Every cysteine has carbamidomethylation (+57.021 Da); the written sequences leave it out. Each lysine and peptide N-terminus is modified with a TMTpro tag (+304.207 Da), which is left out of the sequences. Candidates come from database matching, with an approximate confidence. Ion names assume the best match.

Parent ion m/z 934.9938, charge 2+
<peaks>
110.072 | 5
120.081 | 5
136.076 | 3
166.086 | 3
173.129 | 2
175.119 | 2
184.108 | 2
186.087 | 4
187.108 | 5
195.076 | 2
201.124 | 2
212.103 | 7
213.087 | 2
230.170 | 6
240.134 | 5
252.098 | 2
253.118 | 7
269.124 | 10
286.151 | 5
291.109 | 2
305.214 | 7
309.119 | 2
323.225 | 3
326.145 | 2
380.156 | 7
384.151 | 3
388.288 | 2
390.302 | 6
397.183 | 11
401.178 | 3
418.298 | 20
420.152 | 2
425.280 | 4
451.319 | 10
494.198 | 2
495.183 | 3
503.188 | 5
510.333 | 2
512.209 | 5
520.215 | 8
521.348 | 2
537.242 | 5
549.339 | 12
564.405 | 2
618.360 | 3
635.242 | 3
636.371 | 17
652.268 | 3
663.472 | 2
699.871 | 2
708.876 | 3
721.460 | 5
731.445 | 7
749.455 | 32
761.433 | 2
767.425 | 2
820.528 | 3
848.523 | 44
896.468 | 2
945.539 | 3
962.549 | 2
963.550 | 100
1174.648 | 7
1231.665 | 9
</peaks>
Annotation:
| m/z | ion |
|---|---|
| 166.09 | y1 +F |
| 253.12 | y2 +S |
| 418.30 | b1 +I |
| 549.34 | b2 +M |
| 636.37 | b3 +S |
| 749.46 | b4 +L |
| 848.52 | b5 +V |
| 963.55 | b6 +D |
| 1174.65 | b8 +PN |
| 1231.67 | b9 +G |
| 618.36 | b3-H2O |
| 731.45 | b4-H2O |
| 945.54 | b6-H2O |
| 390.30 | a1 |
| 521.35 | a2 |
| 721.46 | a4 |
| 820.53 | a5 |
| 173.13 | int. SL-CO |
| 184.11 | int. PN-CO |
| 186.09 | int. GQ |
| 187.11 | int. VS |
| 201.12 | int. SL |
| 212.10 | int. PN |
| 213.09 | int. DP |
| 269.12 | int. PNG |
| 384.15 | int. DPNG |
| 397.18 | int. PNGQ |
| 120.08 | F immonium |
| 305.21 | whole tag |
Call: IMSLVDPNGQGTVSF
Estimated confidence: high, 99%
Alternatives: none found
Molecular formula: C76[13C]7H134N18[15N]2O26S | Theoretical neutral mass: 1867.9674 Da | Protein: Alpha-actinin-2 (LOC103049266, A0A9F2WJN7) | Protein's organism: Python bivittatus | Precursor neutral mass: 1867.973 Da

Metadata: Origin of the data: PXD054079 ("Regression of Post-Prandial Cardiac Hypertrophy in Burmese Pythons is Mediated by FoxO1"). Sample species: Python bivittatus. The sample: material: heart ventricle tissue; mixed: pooled feeding timepoints (TMT multiplex). The digestion used trypsin. Tandem mass spectra were obtained on Q Exactive HF-X. Multiply charged fragments may be listed at their singly charged m/z, since the data were charge-deconvoluted.